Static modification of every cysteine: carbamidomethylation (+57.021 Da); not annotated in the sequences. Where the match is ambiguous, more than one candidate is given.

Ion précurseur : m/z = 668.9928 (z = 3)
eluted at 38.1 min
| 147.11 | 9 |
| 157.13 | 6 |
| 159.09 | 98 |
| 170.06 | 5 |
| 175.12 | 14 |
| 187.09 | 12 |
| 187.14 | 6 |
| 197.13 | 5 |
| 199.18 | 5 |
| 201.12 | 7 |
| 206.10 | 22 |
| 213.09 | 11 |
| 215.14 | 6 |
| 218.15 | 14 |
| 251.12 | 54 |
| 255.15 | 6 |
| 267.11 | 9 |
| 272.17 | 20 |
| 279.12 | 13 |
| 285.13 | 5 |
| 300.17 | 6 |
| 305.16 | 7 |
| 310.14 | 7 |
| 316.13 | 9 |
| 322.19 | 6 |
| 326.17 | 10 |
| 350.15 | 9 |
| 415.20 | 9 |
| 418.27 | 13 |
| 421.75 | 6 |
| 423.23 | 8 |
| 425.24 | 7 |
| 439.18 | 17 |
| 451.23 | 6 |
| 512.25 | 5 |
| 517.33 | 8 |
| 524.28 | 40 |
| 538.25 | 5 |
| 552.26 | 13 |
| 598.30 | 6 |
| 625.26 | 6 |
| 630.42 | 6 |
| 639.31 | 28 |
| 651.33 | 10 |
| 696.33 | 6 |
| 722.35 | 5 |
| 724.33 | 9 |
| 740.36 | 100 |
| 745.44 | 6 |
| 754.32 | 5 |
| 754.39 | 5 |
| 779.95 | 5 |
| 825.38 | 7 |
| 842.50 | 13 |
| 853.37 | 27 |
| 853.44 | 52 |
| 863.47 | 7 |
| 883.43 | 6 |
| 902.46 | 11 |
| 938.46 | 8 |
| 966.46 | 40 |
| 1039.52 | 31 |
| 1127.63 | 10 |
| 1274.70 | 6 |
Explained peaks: 740.36 = y6 | 159.09 = imm W | 853.44 = y7 | 524.28 = y4 | 966.46 = b9 | 1039.52 = y8 | 639.31 = y5 | 853.37 = b8 | 272.17 = internal IW-CO | 439.18 = internal PPDE | 175.12 = y1 | 552.26 = internal PPDEI | 213.09 = internal PD | 902.46 = b9-CH4SO | 415.20 = b4 | 724.33 = b7 | 316.13 = internal PM[Oxidation]A | 938.46 = a9 | 423.23 = y3 | 310.14 = internal PPD | 305.16 = y2-NH3 | 825.38 = a8 | 300.17 = internal IW | 322.19 = y2 | 625.26 = internal PM[Oxidation]APPD | 215.14 = internal IT | 187.14 = internal IT-CO | 197.13 = b2 | 722.35 = y6-H2O | 512.25 = b5
Interpretation: VPM[Oxidation]APPDEIWITDTTFR (prob. 0.99)
PTMs: oxidation on M3 | Calculated mass: 2003.9663 Da | Matched intensity: 66% | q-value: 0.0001 | Source protein: Pyruvate carboxyltransferase (Cthe_3157, A3DK73) | Measured neutral mass: 2003.957 Da | Residues the ladder does not order: V1-P2, M3-A4, P6-D7
Likely interfering peptide: MFAIEHFGVEPDIVSIAK (3+, m/z 668.35): 147.11 = y1 | 218.15 = y2 | 279.12 = b2 | 350.15 = b3 | 418.27 = y4 | 517.33 = y5 | 630.42 = y6 | 745.44 = y7 | 842.50 = y8 | 1127.63 = y11 | 1274.70 = y12

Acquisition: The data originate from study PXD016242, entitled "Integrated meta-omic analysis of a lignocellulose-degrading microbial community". Sample conditions: organism: SEM1b microbial consortium (Ruminiclostridium thermocellum, Coprothermobacter proteolyticus, Methanothermobacter thermautotrophicus and others); material: cells from culture; medium: spruce cellulose medium; time: 18 h. The digest was prepared with trypsin. Note that the data were acquired on Q Exactive with HCD fragmentation.